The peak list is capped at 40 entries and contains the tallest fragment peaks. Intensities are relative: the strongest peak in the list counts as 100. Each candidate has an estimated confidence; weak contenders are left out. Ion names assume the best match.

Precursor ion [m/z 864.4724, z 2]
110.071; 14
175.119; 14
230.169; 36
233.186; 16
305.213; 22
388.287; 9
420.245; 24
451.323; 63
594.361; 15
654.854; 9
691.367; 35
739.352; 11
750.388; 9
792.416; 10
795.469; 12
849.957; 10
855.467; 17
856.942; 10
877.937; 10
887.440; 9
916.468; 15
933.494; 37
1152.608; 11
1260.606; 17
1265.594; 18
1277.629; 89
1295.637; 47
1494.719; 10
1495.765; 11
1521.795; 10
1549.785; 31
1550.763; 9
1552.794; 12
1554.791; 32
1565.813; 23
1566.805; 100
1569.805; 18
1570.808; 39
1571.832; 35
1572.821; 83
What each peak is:
305.21 whole tag
420.25 b1
451.32 y1
654.85 y8++
691.37 b3
795.47 y4
855.47 prec-H2O++
916.47 b5-NH3
933.49 b5
1152.61 y7
1260.61 b8-NH3
1277.63 b8
Sequence: (tmtpro)-DRDLEQTDK(tmtpro) (98%)
Molecular formula: C60[13C]14H124N16[15N]4O26; Theoretical neutral mass: 1726.9347 Da; Precursor mass error: -2.6 ppm; Intensity explained: 35%; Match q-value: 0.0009; Protein match: Microtubule-associated protein 1A (MAP1A, P78559)

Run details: The sample is from Homo sapiens. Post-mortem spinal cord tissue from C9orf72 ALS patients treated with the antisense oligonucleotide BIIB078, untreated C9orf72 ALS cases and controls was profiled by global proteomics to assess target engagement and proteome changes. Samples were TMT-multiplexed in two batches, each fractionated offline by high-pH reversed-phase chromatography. Peptides were produced with trypsin as the protease. Precursors were fragmented using HCD; instrument: Orbitrap Astral.